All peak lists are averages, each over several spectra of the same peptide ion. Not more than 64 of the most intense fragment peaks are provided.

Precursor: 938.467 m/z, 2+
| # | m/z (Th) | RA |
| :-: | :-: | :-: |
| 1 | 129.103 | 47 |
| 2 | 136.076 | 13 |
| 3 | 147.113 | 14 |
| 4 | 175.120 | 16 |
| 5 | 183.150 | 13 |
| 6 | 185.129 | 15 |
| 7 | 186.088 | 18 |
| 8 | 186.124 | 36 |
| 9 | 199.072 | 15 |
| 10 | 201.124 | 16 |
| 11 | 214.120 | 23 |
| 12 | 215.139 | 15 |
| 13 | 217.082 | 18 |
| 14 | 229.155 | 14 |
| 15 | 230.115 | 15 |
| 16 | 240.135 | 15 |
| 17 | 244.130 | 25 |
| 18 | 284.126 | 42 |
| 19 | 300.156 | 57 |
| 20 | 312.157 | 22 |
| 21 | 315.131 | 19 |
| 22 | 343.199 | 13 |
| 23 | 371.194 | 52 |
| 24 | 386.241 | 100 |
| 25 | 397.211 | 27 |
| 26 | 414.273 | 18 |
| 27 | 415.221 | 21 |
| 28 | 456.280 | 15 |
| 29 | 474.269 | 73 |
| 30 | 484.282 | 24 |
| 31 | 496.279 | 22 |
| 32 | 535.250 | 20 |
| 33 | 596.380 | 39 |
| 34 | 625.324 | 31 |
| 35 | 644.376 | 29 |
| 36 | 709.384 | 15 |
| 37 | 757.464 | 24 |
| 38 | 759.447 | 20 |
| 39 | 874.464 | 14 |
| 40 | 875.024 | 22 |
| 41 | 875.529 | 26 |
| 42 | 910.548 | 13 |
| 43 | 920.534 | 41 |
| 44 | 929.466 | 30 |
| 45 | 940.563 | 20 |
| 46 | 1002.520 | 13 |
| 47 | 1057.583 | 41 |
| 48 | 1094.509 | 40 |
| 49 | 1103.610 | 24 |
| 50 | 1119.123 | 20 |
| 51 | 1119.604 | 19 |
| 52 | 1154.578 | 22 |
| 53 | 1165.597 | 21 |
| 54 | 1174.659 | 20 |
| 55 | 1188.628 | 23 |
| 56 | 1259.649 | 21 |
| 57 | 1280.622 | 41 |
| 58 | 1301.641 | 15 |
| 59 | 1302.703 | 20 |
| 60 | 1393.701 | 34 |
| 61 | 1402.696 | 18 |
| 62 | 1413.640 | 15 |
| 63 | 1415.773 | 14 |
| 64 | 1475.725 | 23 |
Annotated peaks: y1 +R at 175.12 | y4 +PTT at 474.27 | y6 +GI at 644.38 | y7 +L at 757.46 | y8 +Y at 920.53 | y9 +H at 1057.58 | y10 +M at 1188.63 | y11 +A at 1259.65 | y13 +SE at 1475.73 | b2 +ES at 217.08 | b13 at 1402.70 | b2-H2O at 199.07 | b3-H2O at 312.16 | prec-H2O 2+ at 929.47 | internal PTT at 300.16 | immonium Y at 136.08
Rank 1: ESLASEAMHYLGIPTTR (prob. 0.99)
Modifications: none | Share of listed intensity explained: 29% | Bonds covered: 10 of 16 | Protein: Protein nucleotidyltransferase SelO (selO, P77649) | Taxon: Escherichia coli

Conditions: Organism(s): Escherichia coli. Fragmentation technique: HCD.